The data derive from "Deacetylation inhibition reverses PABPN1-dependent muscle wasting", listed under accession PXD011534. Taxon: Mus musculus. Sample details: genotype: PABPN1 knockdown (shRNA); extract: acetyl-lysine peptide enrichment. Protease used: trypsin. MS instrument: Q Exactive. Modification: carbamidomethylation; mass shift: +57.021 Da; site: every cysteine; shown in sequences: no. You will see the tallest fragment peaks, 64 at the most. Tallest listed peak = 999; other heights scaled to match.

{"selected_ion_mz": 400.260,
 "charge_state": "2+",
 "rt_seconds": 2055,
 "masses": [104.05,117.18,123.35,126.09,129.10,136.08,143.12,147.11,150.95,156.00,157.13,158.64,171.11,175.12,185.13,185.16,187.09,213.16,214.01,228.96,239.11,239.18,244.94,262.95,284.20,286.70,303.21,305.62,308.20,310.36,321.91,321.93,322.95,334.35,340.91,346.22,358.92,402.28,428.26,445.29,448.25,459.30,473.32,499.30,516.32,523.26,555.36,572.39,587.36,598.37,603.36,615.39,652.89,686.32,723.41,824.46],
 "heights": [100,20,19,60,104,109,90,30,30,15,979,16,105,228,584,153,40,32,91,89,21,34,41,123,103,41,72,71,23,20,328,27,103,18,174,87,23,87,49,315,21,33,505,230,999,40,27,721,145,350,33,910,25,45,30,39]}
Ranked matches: {"ALVAVK[+43.0058]R": "probable"}
Formula: C35H66N12O9
Theoretical neutral mass: 798.5076 Da
Bond coverage: 5 of 6
Peak annotations: y_1 +R (175.12) | y_2 +K[+43.0058] (346.22) | y_3 +V (445.29) | y_4 +A (516.32) | y_5 +V (615.39) | y_5++ (308.20) | b_2 +AL (185.13) | b_3 +V (284.20) | y_3-NH3 (428.26) | y_4-NH3 (499.30) | y_5-NH3 (598.37) | a_2 (157.13) | int. VA-CO (143.12) | int. VA (171.11) | int. LV-CO (185.16) | int. LV (213.16)